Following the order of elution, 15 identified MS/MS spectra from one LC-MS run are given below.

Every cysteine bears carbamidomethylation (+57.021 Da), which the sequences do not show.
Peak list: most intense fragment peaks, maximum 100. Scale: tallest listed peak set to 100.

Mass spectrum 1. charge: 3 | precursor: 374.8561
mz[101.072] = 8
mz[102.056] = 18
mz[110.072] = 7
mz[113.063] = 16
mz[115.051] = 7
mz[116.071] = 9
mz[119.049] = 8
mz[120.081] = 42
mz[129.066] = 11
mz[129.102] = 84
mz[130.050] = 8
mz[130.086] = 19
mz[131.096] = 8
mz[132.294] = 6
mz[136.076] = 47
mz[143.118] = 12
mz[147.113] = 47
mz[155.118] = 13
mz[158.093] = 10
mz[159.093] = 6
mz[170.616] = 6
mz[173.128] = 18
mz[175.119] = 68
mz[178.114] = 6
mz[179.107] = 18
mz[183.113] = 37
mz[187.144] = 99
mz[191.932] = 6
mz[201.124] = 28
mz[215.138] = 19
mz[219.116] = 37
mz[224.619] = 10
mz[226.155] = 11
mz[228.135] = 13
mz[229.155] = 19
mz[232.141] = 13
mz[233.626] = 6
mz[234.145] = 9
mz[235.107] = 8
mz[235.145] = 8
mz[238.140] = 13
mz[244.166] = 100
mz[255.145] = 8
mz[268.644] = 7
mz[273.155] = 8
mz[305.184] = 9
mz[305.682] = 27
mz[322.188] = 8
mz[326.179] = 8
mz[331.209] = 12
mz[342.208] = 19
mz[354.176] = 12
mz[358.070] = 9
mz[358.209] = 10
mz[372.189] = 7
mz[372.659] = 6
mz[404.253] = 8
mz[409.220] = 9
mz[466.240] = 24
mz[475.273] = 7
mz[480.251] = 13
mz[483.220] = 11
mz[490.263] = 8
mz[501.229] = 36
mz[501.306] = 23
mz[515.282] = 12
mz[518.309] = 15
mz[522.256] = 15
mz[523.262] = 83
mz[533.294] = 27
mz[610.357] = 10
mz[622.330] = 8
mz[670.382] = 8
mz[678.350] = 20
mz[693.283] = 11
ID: KGGEEVGGSFR
Certainty: 0.99
Backbone bonds with an ion: 7 of 10
Identified fragments: 102.056 imm(E), 120.081 imm(F), 158.093 y_1-NH3, 175.119 y_1, 224.619 y_4-H2O++, 233.626 y_4++, 322.188 y_2, 354.176 b_4-H2O, 372.189 b_4, 409.220 y_3, 466.240 y_4, 483.220 b_5-H2O, 501.229 b_5, 523.262 y_5, 622.330 y_6

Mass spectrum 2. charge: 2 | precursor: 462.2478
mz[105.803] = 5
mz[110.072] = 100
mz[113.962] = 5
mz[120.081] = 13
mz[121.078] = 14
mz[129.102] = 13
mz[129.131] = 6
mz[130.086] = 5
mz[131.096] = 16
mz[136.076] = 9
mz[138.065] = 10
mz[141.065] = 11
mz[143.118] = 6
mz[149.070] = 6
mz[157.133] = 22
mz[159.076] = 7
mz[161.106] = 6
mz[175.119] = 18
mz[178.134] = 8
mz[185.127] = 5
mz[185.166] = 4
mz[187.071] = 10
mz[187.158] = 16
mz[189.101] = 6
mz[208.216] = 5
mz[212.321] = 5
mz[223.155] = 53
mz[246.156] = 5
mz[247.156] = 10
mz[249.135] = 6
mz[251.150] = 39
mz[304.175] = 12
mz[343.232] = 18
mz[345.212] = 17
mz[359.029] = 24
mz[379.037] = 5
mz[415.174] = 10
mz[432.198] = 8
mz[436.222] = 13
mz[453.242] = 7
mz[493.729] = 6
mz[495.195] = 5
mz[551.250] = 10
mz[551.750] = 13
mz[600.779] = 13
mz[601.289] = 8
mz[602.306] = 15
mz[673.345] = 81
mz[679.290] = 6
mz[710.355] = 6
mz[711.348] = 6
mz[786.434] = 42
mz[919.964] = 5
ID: HLAGLPCR
Certainty: 0.99
Backbone bonds with an ion: 5 of 7
Identified fragments: 110.072 imm(H), 157.133 internal LA-CO, 175.119 y_1, 185.127 internal LA, 223.155 a_2, 251.150 b_2, 304.175 b_3-H2O, 415.174 y_3-NH3, 432.198 y_3, 453.242 p-H2O++, 602.306 y_5, 673.345 y_6, 786.434 y_7

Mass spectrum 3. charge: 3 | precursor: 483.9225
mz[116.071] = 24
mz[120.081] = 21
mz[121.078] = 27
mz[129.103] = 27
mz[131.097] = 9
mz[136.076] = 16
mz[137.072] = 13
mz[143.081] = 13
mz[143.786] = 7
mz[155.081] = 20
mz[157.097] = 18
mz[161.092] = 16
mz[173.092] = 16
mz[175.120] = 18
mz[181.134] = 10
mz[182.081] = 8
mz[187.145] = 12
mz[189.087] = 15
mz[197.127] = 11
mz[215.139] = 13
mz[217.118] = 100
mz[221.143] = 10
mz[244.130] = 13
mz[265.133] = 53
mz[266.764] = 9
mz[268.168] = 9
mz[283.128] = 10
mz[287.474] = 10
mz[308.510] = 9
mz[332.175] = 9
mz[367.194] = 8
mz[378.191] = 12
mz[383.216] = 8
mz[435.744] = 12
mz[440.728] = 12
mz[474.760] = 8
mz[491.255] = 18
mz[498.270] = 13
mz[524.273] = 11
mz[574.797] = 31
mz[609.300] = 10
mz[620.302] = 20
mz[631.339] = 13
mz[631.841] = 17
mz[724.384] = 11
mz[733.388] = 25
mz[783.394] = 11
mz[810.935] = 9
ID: STLTADKLESTAGR
Certainty: 0.99
Backbone bonds with an ion: 7 of 13
Identified fragments: 161.092 a_2, 175.120 y_1, 189.087 b_2, 367.194 y_7++, 491.255 y_5, 524.273 y_10++, 574.797 y_11++, 620.302 y_6, 631.339 y_12++, 631.841 y_12++ iso1, 733.388 y_7

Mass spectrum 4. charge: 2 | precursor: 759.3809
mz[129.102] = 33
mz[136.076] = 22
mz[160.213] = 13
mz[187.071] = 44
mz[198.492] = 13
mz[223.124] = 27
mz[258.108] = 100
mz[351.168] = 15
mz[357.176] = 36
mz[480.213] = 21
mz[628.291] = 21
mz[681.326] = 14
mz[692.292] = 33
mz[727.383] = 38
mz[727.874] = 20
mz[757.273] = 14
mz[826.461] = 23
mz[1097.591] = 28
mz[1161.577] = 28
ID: DAAVLDKIPDEGM[+15.9949]K
Certainty: 0.90
Backbone bonds with an ion: 6 of 13
Identified fragments: 129.102 y_1-H2O, 187.071 b_2, 258.108 b_3, 351.168 y_3, 357.176 b_4, 480.213 y_4, 628.291 y_6-CH4SO, 692.292 y_6, 727.383 p-CH4SO++, 826.461 b_8, 1161.577 y_10

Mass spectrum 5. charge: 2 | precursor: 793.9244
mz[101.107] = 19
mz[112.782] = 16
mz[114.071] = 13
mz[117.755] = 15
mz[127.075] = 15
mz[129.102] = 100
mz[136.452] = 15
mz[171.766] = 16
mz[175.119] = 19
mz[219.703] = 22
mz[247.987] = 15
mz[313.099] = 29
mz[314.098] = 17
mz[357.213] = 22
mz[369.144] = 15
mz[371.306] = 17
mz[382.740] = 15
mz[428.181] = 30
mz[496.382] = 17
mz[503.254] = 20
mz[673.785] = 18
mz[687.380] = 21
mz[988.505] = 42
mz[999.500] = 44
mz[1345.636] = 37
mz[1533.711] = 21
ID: KIDLESDVALQEAR
Certainty: 0.90
Backbone bonds with an ion: 5 of 13
Identified fragments: 101.107 a_1, 175.119 y_1, 357.213 b_3, 503.254 y_4, 687.380 y_6, 988.505 y_9

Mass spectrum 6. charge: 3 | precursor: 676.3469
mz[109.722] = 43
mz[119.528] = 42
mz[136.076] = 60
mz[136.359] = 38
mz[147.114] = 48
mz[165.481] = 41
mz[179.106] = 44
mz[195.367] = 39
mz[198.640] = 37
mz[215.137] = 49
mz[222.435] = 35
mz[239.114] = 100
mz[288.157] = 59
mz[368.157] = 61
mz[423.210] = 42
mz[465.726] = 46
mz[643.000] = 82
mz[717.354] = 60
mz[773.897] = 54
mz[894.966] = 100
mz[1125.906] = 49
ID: THEILGMQITDRDEGALK
Certainty: 0.90
Backbone bonds with an ion: 5 of 17
Identified fragments: 147.114 y_1, 239.114 b_2, 368.157 b_3, 717.354 y_13++, 773.897 y_14++, 894.966 y_16++

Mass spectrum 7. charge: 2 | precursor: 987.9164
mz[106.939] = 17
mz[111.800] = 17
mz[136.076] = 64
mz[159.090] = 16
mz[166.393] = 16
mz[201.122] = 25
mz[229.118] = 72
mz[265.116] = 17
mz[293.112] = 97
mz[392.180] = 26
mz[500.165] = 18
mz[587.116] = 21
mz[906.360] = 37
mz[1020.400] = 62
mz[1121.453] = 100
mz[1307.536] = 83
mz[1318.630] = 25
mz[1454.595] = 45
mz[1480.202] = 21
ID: VEYEFWTNSNDECGPK
Certainty: 0.90
Backbone bonds with an ion: 7 of 15
Identified fragments: 136.076 imm(Y), 159.090 imm(W), 201.122 a_2, 229.118 b_2, 265.116 internal EY-CO, 293.112 internal EY, 392.180 b_3, 906.360 y_8, 1020.400 y_9, 1121.453 y_10, 1307.536 y_11, 1454.595 y_12

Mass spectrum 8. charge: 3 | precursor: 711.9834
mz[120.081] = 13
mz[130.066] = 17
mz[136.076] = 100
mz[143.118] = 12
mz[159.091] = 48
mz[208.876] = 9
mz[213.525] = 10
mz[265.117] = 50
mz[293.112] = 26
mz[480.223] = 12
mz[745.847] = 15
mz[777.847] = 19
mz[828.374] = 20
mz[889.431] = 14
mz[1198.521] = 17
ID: YEWTGGEIGHDVYFSM[+15.9949]AR
Certainty: 0.90
Backbone bonds with an ion: 6 of 17
Identified fragments: 120.081 imm(F), 136.076 imm(Y), 159.091 imm(W), 265.117 a_2, 293.112 b_2, 480.223 y_4, 745.847 y_14-CH4SO++, 777.847 y_14++, 828.374 y_15++, 889.431 y_7, 1198.521 y_10

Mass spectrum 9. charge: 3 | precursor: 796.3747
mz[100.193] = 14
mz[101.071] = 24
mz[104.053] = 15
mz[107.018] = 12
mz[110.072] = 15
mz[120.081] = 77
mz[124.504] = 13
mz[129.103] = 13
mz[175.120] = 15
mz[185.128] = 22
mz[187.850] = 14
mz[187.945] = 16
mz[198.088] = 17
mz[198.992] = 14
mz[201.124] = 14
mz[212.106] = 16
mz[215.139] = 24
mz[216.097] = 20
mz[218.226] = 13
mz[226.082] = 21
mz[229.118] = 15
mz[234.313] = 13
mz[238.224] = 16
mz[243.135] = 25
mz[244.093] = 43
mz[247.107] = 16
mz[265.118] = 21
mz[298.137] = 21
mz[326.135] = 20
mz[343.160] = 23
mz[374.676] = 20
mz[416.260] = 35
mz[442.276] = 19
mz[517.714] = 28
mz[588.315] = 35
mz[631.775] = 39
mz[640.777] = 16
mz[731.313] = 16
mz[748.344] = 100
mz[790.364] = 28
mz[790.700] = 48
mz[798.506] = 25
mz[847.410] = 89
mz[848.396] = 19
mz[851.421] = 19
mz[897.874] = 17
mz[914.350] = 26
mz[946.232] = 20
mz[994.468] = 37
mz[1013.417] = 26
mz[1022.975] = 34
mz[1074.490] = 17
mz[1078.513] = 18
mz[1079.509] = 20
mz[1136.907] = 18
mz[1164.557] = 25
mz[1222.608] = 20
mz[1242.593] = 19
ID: QDVSQEGNHGLDIFVCGDQIR
Certainty: 0.99
Backbone bonds with an ion: 10 of 20
Identified fragments: 101.071 a_1, 110.072 imm(H), 120.081 imm(F), 175.120 y_1, 201.124 internal LD-CO, 216.097 a_2, 226.082 b_2-H2O, 229.118 internal LD, 244.093 b_2, 326.135 b_3-NH3, 343.160 b_3, 374.676 y_6++, 416.260 y_3, 517.714 b_10-H2O++, 588.315 y_5, 631.775 b_12-H2O++, 640.777 b_12++, 731.313 y_6-NH3, 748.344 y_6, 790.364 p-H2O+++, 790.700 p-NH3+++, 847.410 y_7, 994.468 y_8, 1022.975 y_18++, 1222.608 y_10

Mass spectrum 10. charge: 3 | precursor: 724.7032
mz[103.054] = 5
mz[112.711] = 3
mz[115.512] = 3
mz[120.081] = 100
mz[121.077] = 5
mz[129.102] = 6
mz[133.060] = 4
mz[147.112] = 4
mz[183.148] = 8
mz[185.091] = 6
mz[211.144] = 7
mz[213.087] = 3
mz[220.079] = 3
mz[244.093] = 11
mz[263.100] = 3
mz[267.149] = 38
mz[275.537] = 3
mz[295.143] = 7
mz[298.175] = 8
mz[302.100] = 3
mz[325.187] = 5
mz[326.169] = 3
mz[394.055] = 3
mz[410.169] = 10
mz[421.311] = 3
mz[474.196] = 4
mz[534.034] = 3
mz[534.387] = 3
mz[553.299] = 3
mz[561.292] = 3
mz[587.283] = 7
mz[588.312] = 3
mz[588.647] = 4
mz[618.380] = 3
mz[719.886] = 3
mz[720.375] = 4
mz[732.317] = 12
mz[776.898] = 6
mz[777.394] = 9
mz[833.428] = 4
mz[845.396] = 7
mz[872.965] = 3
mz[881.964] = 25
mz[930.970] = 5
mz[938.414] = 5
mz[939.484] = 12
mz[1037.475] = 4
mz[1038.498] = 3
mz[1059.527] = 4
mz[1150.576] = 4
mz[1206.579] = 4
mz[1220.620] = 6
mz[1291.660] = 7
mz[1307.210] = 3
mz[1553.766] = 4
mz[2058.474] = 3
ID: FFDPLNFADTEEKKETLK
Certainty: 0.99
Backbone bonds with an ion: 10 of 17
Identified fragments: 120.081 imm(F), 129.102 y_1-H2O, 147.112 y_1, 183.148 internal PL-CO, 185.091 internal DP-CO, 211.144 internal PL, 213.087 internal DP, 263.100 internal FD, 267.149 a_2, 295.143 b_2, 325.187 internal PLN, 326.169 internal DPL, 410.169 b_3, 553.299 y_9++, 588.312 y_15+++, 588.647 y_15+++ iso1, 618.380 y_5, 719.886 y_12++, 776.898 y_13++, 777.394 y_13++ iso1, 833.428 y_14++, 872.965 y_15-H2O++, 881.964 y_15++, 930.970 y_16-NH3++, 939.484 y_16++, 1220.620 y_10, 1291.660 y_11

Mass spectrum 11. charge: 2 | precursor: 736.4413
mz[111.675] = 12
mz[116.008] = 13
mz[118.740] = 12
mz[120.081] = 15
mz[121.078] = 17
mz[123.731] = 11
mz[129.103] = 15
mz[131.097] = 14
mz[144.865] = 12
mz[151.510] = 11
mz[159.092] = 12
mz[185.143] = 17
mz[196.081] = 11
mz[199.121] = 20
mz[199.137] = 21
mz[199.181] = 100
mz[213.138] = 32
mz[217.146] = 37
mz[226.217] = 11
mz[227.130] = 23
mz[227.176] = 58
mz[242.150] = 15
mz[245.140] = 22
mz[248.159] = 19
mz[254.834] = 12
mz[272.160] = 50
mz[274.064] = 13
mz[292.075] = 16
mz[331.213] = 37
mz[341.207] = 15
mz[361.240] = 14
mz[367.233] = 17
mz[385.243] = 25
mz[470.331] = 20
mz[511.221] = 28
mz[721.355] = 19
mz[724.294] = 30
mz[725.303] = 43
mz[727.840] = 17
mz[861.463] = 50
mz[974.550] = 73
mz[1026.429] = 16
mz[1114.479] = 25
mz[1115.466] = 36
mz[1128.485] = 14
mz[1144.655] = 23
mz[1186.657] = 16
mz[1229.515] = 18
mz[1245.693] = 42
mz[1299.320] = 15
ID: LITGIITDQGVITK
Certainty: 0.99
Backbone bonds with an ion: 7 of 13
Identified fragments: 129.103 y_1-H2O, 199.181 a_2, 227.176 b_2, 248.159 y_2, 272.160 internal ITG, 361.240 y_3, 367.233 b_4-H2O, 385.243 b_4, 861.463 y_8, 974.550 y_9, 1144.655 y_11, 1245.693 y_12

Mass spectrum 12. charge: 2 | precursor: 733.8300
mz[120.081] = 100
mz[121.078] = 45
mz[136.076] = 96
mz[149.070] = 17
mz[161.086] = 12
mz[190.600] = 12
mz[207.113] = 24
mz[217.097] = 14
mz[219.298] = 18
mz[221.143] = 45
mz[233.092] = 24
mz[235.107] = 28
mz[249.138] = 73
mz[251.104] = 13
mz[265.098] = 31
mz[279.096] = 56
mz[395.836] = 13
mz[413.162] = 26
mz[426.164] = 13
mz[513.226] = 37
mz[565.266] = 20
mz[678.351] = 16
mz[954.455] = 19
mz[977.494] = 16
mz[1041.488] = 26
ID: YDFSFEIGDM[+15.9949]VK
Certainty: 0.90
Backbone bonds with an ion: 5 of 11
Identified fragments: 120.081 imm(F), 136.076 imm(Y), 207.113 internal FS-CO, 217.097 internal FS-H2O, 235.107 internal FS, 251.104 a_2, 279.096 b_2, 426.164 b_3, 565.266 y_5, 678.351 y_6, 954.455 y_8, 977.494 y_9-CH4SO, 1041.488 y_9

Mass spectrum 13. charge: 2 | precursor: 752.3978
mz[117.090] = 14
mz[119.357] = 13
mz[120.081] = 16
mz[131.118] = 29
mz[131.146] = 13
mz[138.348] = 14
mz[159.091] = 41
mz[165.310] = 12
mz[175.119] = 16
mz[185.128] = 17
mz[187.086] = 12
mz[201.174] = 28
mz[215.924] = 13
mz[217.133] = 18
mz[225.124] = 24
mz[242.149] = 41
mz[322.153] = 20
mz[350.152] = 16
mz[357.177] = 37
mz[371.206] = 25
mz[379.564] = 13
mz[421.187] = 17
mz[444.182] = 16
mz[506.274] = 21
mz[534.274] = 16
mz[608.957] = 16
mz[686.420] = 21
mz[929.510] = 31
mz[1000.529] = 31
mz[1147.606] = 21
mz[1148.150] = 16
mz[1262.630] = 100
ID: IQDFAENLGEVLR
Certainty: 0.99
Backbone bonds with an ion: 6 of 12
Identified fragments: 120.081 imm(F), 175.119 y_1, 225.124 b_2-NH3, 242.149 b_2, 357.177 b_3, 686.420 y_6, 929.510 y_8, 1000.529 y_9, 1147.606 y_10, 1262.630 y_11

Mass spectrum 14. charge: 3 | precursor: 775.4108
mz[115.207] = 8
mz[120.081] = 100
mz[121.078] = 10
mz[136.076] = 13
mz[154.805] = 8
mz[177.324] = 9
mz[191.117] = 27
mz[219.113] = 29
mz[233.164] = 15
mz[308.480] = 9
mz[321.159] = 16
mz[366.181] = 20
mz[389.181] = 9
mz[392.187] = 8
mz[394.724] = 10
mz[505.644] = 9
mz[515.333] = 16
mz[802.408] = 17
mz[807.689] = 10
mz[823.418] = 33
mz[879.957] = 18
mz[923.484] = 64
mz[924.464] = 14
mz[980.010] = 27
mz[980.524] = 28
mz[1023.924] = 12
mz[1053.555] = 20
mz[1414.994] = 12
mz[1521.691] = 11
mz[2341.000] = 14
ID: FAFLSLGRPEYLQDGDVVAAR
Certainty: 0.90
Backbone bonds with an ion: 7 of 20
Identified fragments: 120.081 imm(F), 136.076 imm(Y), 191.117 a_2, 219.113 b_2, 366.181 b_3, 515.333 y_5, 802.408 y_8, 823.418 y_15++, 879.957 y_16++, 923.484 y_17++, 980.010 y_18++, 1053.555 y_19++

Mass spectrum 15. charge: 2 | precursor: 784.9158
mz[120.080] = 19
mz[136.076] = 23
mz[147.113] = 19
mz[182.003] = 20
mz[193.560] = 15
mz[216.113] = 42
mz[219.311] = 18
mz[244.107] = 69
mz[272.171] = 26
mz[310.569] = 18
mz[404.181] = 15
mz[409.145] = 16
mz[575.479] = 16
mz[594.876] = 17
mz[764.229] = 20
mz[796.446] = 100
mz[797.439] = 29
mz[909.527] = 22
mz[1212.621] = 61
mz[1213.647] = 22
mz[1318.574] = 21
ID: GWLSSELPWQLPR
Certainty: 0.90
Backbone bonds with an ion: 4 of 12
Identified fragments: 216.113 a_2, 244.107 b_2, 272.171 y_2, 796.446 y_6, 909.527 y_7

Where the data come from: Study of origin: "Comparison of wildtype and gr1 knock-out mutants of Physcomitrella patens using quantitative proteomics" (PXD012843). The origin of the sample is Physcomitrium patens. Cleaved with trypsin. Instrument = Q Exactive; fragmentation = HCD.